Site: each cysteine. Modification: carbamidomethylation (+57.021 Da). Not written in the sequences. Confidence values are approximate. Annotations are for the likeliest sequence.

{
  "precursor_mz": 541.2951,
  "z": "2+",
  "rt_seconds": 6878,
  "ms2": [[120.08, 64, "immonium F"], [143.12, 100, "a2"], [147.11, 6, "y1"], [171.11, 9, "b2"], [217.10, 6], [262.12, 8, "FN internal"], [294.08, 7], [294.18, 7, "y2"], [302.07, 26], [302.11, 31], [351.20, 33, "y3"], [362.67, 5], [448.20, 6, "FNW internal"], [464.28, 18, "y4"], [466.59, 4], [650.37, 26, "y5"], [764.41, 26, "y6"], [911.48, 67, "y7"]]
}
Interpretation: GIFNWIGFK - near certain, 99%
Modified residues: none | Formula: C55H76N12O11 | Calculated monoisotopic mass: 1080.5757 Da | Mass error: -0.0 ppm | Bond coverage: 7 of 8 | Source protein: Glycosyltransferase (BSQ49_05265, A0A3Q8CK70) | Residues: 184-192 | Order not fixed by the main ion series: G1-I2

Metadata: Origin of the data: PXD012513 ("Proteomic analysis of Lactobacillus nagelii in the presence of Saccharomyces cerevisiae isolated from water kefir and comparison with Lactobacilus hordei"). Recorded for this sample: organism: Liquorilactobacillus hordei; strain: TMW 1.1822; material: whole culture cells; treatment: none (single culture); time: 10 hour; medium: water kefir medium. Digestion of the proteins employed trypsin. How were the spectra acquired? On Q Exactive HF, using HCD.